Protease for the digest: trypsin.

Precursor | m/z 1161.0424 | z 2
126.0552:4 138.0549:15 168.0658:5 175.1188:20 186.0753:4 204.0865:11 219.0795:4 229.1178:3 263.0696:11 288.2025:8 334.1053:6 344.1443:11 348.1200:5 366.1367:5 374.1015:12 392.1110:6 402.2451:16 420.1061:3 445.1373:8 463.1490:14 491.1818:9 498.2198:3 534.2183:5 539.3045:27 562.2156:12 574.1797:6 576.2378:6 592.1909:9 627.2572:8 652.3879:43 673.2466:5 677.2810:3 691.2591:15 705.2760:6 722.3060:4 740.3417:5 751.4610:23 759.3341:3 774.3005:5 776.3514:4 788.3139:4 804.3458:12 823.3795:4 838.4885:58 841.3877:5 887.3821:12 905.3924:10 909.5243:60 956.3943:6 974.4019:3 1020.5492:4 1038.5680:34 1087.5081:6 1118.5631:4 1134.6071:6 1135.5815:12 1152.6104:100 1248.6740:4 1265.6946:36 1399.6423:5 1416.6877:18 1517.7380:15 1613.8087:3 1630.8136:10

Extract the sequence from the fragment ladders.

From precursor m/z 1161.0424 and charge 2+, the neutral mass comes to 2320.070 Da.

Here is the y series, read from the C-terminus and starting from water plus a proton (19.018):
y1 175.1188: +156.1010 = R
y2 288.2025: +113.0837 = L/I
y3 402.2451: +114.0426 = N
y4 539.3045: +137.0594 = H
y5 652.3879: +113.0834 = L/I
y6 751.4610: +99.0731 = V
y7 838.4885: +87.0275 = S
y8 909.5243: +71.0358 = A
y9 1038.5680: +129.0437 = E
y10 1152.6104: +114.0424 = N
y11 1265.6946: +113.0842 = L/I
y12 1416.6877: +150.9931 = C(+47.98)
y13 1517.7380: +101.0503 = T
y14 1630.8136: +113.0756 = L/I
Subtracting the last y ion from MH+: 690.26 = a gap, left open

The b-ion series, read from the N-terminus, with a start of 1.007 (one proton):
b2 229.1178: +228.1105 = maybe D + L/I, or E + V, or M + P; order not shown
b3 344.1443: +115.0265 = D
b4 491.1818: +147.0375 = M(+15.99)
b5 562.2156: +71.0338 = A
b6 691.2591: +129.0435 = E
b7 804.3458: +113.0867 = L/I
b8 905.3924: +101.0466 = T

So far the sequence reads [228.1105]DM[Oxidation]AELTC[Trioxidation]LNEASVLHNLR, with masses in place of the unread parts. L = Leu or Ile.

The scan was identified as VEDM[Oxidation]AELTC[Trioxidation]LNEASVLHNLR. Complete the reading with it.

- VE: calculated 228.111, observed 228.1105
Whole peptide: calculated 2320.068 Da, measured 2320.070.

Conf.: fairly confident
Explained peaks: y(10) (1152.6104); y(8) (909.5243); y(7) (838.4885); y(5) (652.3879); y(11) (1265.6946); y(9) (1038.5680); y(4) (539.3045); y(6) (751.4610); y(1) (175.1188); y(12) (1416.6877); y(3) (402.2451); b(6) (691.2591); y(13) (1517.7380); int(EDM[Oxidation]A) (463.1490); b(5) (562.2156); b(8)-18 (887.3821); int(EDM[Oxidation]-18) (374.1015); y(10)-17 (1135.5815); b(7) (804.3458); b(3) (344.1443); int(DM[Oxidation]) (263.0696); b(8) (905.3924); y(14) (1630.8136); b(4) (491.1818); y(2) (288.2025); b(6)-64 (627.2572); int(DM[Oxidation]A) (334.1053); y(10)-18 (1134.6071); int(EDM[Oxidation]) (392.1110); a(5) (534.2183); b(7)-64 (740.3417); int(M[Oxidation]AE) (348.1200); b(8)-64 (841.3877); b(6)-18 (673.2466); int(M[Oxidation]A) (219.0795); a(7) (776.3514); y(9)-18 (1020.5492); y(11)-17 (1248.6740); b(5)-64 (498.2198); b(2) (229.1178)